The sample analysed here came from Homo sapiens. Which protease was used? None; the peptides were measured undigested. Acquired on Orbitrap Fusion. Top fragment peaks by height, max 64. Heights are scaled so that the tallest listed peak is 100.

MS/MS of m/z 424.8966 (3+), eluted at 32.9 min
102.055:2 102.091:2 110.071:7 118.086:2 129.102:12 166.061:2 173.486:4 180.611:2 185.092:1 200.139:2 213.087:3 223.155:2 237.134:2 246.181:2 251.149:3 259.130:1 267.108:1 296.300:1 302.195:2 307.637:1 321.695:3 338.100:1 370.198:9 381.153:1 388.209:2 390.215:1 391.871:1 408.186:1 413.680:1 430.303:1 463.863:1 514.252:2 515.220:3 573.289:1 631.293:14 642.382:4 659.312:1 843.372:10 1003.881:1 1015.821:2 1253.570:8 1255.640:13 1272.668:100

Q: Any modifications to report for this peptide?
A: Nope.

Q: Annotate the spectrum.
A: 102.055 = Imm-E, 110.071 = Imm-H, 118.086 = y1, 223.155 = a2, 246.181 = y2, 251.149 = b2, 259.130 = b4^2, 307.637 = b5-17^2, 321.695 = y6^2, 370.198 = b3-18, 381.153 = int. HEN, 388.209 = b3, 413.680 = b7-17^2, 430.303 = y4, 514.252 = b9^2, 631.293 = b5, 642.382 = y6, 843.372 = b7, 1272.668 = prec

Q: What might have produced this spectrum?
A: HLHENPDLAKV (confidence 99%)